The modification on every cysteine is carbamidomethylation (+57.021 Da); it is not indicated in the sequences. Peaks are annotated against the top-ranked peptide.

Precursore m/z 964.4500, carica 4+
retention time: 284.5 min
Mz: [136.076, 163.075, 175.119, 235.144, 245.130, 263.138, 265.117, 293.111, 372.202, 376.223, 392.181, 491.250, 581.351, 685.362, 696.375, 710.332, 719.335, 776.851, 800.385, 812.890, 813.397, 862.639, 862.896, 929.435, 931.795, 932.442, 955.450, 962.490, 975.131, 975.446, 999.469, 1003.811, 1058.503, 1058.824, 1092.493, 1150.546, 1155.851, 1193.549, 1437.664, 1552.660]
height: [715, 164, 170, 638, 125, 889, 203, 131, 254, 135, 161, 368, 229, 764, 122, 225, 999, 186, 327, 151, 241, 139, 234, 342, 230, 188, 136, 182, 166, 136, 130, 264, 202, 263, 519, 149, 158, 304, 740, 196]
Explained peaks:
- imm(Y), 136.076
- y1, 175.119
- internal PF, 245.130
- internal YT, 265.117
- internal YE, 293.111
- y7-NH3++, 392.181
- y6, 685.362
- y12-H2O++, 710.332
- y12++, 719.335
- y13++, 776.851
- y7, 800.385
- y8, 929.435
- y9, 1092.493
- y10, 1193.549
- y12, 1437.664
Candidates:
1. TDKLQHYTSGHMTPGMKIYIDPFTYEDPNEAVR (prob. 0.90)
Modified residues: none; Chemical formula: C171H256N44O54S2; Monoisotopic mass: 3853.8080 Da; Precursor mass error: -9.6 ppm; Intensity explained: 50%; Taxon: Homo sapiens; Order not shown by the fragments: T1-I20, P22-F23, P28-V32

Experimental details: Sample origin: Homo sapiens. Experimental condition: extract: multidrug inhibitor bead kinase enrichment; method: 2 m monolithic silica-C18 column, Q Exactive. Ion dissociation was performed by HCD.